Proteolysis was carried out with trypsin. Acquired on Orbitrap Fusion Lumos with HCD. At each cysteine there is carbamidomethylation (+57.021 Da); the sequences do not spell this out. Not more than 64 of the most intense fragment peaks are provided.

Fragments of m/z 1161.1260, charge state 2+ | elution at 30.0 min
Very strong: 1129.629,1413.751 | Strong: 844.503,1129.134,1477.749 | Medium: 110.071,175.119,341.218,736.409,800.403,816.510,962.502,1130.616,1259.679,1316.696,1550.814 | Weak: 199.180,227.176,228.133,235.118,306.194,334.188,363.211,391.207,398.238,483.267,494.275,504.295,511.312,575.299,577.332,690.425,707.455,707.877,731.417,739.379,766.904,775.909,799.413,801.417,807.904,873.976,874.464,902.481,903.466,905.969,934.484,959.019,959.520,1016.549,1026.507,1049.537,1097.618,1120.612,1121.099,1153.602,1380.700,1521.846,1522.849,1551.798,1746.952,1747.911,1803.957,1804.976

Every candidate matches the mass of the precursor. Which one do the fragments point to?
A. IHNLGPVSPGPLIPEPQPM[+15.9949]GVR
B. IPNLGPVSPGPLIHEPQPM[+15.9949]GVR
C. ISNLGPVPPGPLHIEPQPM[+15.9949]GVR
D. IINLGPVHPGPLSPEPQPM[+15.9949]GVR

D - IINLGPVHPGPLSPEPQPM[+15.9949]GVR. Compare the matched b and y ions: 8 for A, 6 for B, 6 for C and 17 for D.

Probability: 99%
Assignments: {"imm(H)": 110.07, "y1": 175.12, "a2": 199.18, "b2": 227.18, "internal PVH": 334.19, "b3": 341.22, "internal GPVH": 391.21, "internal INLG": 398.24, "y5": 575.30, "b7-NH3": 690.43, "b7": 707.46, "y7-CH4SO": 736.41, "y14++": 739.38, "y15-CH4SO++": 775.91, "y7": 800.40, "y15++": 807.90, "a8": 816.51, "b8": 844.50, "b17++": 873.98, "y18-CH4SO++": 902.48, "y17++": 905.97, "y18++": 934.48, "y9-CH4SO": 962.50, "y9": 1026.51, "y10-CH4SO": 1049.54, "p-CH4SO++": 1129.13, "p-CH4SO++ isotope": 1129.63, "y12-CH4SO": 1259.68, "y13-CH4SO": 1316.70, "y13": 1380.70, "y14-CH4SO": 1413.75, "y14": 1477.75, "b15": 1521.85, "b15 isotope": 1522.85, "y15-CH4SO": 1550.81, "b17": 1746.95, "y18-CH4SO": 1803.96}